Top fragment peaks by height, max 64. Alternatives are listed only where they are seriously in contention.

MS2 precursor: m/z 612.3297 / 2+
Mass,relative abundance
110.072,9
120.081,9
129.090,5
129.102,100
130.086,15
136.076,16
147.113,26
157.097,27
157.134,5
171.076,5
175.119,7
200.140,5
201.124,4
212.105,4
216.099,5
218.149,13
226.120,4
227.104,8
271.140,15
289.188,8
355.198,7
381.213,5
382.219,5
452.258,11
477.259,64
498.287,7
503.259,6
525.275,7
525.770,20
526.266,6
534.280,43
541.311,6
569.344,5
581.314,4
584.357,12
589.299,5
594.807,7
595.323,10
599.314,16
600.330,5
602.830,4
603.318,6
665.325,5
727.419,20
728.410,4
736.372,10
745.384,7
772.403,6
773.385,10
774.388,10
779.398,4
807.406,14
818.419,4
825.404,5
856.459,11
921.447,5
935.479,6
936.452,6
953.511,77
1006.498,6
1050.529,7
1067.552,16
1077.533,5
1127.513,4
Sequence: GVNPEKFYAAK
Confidence in the match: confident, 99%
Mods: none
Chemical formula: C57H86N14O16
Backbone bonds with an ion: 9 of 10
Source protein: Large ribosomal subunit protein uL16 (rpl10e, Q6LXR0)
Location: 136-146
Organism: Methanococcus maripaludis
Precursor neutral mass: 1222.645 Da
Order taken from the database: G1-V2
Fragment annotation:
m/z 120.081: F immonium
m/z 129.102: a2
m/z 130.086: y1-NH3
m/z 136.076: Y immonium
m/z 147.113: y1
m/z 157.097: b2
m/z 200.140: y2-H2O
m/z 201.124: y2-NH3
m/z 212.105: int. NP
m/z 218.149: y2
m/z 227.104: int. PE
m/z 271.140: b3
m/z 289.188: y3
m/z 355.198: int. PEK
m/z 452.258: y4
m/z 477.259: y8^2+
m/z 525.275: y9-H2O^2+
m/z 525.770: y9-NH3^2+
m/z 534.280: y9^2+
m/z 599.314: y5
m/z 603.318: precursor-H2O^2+
m/z 665.325: int. PEKFY
m/z 727.419: y6
m/z 736.372: int. PEKFYA
m/z 772.403: b7
m/z 856.459: y7
m/z 953.511: y8
m/z 1006.498: b9
m/z 1050.529: y9-NH3
m/z 1067.552: y9
m/z 1077.533: b10

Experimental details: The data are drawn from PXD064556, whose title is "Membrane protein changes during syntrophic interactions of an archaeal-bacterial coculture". Species listed for the study: Nitratidesulfovibrio vulgaris str. Hildenborough and Methanococcus maripaludis S2. Recorded for this sample: treatment: monoculture; material: whole cells; medium: CCMA medium, anaerobic, 37 °C; time: stationary phase. Proteolysis was carried out with trypsin. How were the spectra acquired? On Orbitrap Exploris 480, using HCD.